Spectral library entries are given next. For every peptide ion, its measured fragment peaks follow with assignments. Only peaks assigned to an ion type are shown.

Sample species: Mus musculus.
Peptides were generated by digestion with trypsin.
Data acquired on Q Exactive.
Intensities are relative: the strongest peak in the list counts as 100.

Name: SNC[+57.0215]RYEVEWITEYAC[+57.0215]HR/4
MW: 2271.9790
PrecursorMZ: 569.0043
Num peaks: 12
159.092 81 immonium W
175.119 52 y1+
185.057 10 b2-NH3+
468.704 17 y7++
472.206 29 y3+
543.246 51 y4+
706.310 90 y5+
782.325 13 a6+
810.324 54 b6+
835.352 34 y6+
936.400 100 y7+
1049.490 15 y8+
Assignment confidence: 0.99